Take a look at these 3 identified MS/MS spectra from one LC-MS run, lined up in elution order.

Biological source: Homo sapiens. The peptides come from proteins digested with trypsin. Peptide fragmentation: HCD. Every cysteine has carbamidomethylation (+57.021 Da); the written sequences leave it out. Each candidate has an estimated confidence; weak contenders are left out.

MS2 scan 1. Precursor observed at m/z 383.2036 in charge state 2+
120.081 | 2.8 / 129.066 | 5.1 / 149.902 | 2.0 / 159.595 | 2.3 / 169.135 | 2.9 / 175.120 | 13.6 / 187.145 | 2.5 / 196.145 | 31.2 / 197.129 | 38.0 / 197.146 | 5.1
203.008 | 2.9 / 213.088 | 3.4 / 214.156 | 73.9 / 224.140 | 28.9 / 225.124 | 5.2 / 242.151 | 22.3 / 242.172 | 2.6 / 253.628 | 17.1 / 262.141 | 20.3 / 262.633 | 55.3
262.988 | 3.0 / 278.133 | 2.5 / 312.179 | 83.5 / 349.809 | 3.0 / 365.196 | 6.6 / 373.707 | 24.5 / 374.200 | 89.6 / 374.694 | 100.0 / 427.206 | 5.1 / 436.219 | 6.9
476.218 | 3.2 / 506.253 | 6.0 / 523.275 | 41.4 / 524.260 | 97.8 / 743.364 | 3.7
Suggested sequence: QLPN(deam)HR, probability 95%
Matched intensity: 72%
Protein: Putative protein-lysine deacylase ABHD14B (ABHD14B, Q96IU4)
Residues: 174-179
Ions assigned: 175.120 = y(1)+, 213.088 = int. PN(deam), 214.156 = a(2)+, 224.140 = b(2)-H2O+, 225.124 = b(2)-NH3+, 242.151 = b(2)+, 262.633 = y(4)++, 312.179 = y(2)+, 374.200 = prec-H2O++, 374.694 = prec-NH3++, 427.206 = y(3)+, 436.219 = b(4)-H2O+, 524.260 = y(4)+

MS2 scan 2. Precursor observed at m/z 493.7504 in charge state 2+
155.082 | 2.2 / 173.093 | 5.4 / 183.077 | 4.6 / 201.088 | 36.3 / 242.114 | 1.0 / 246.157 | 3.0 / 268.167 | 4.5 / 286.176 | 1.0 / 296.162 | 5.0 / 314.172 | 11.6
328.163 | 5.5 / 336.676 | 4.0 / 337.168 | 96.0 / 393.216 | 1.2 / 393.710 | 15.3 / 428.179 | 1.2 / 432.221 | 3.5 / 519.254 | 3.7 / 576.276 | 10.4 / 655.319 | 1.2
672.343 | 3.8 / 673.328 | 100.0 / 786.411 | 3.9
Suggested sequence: EALPGSGQ(deam)AR, probability 99%
Matched intensity: 98%
Protein: Putative protein-lysine deacylase ABHD14B (ABHD14B, Q96IU4)
Residues: 23-32
Ions assigned: 155.082 = int. PG, 173.093 = a(2)+, 183.077 = b(2)-H2O+, 201.088 = b(2)+, 242.114 = int. PGS, 246.157 = y(2)+, 268.167 = int. LPG, 286.176 = a(3)+, 296.162 = b(3)-H2O+, 314.172 = b(3)+, 328.163 = y(7)-H2O++, 337.168 = y(7)++, 393.216 = b(4)-H2O+, 393.710 = y(8)++, 428.179 = int. PGSGQ(deam), 432.221 = y(4)+, 519.254 = y(5)+, 576.276 = y(6)+, 655.319 = y(7)-H2O+, 673.328 = y(7)+, 786.411 = y(8)+

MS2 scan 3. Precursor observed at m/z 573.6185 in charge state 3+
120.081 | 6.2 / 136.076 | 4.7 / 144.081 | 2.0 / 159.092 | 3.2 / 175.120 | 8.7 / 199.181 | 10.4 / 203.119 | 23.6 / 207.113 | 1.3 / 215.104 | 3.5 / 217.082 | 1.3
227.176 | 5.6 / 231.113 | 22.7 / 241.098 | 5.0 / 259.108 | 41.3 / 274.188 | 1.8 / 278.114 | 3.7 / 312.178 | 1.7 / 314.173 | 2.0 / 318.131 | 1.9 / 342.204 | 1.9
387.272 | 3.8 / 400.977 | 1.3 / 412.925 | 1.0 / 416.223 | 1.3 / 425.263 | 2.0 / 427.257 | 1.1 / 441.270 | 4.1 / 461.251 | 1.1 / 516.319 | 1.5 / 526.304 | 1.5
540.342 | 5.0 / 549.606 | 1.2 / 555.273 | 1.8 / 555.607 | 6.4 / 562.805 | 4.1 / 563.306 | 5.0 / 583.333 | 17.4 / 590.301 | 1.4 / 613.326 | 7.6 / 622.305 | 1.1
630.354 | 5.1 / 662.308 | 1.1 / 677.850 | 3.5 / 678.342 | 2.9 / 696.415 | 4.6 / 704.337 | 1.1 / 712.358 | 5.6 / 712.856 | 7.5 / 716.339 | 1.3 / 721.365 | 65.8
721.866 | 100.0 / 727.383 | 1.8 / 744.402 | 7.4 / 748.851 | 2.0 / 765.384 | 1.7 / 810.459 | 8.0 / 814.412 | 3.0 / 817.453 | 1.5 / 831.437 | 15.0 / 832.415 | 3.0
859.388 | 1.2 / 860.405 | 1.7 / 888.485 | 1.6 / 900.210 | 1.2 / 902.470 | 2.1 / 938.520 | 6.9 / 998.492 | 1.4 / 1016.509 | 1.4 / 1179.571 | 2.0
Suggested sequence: (carb)-FSSETWQNLGTLHR, probability 90%
Matched intensity: 55%
Protein: Putative protein-lysine deacylase ABHD14B (ABHD14B, Q96IU4)
Residues: 43-56
Ions assigned: 120.081 = Imm-F, 159.092 = Imm-W, 175.120 = y(1)+, 278.114 = b(2)+, 312.178 = y(2)+, 318.131 = int. SET, 425.263 = y(3)+, 461.251 = y(8)-NH3++, 562.805 = y(9)++, 563.306 = y(9)++ iso1, 583.333 = y(5)+, 613.326 = y(10)++, 677.850 = y(11)++, 696.415 = y(6)+, 712.358 = y(12)-H2O++, 712.856 = y(12)-NH3++, 721.365 = y(12)++, 721.866 = y(12)++ iso1, 810.459 = y(7)+, 938.520 = y(8)+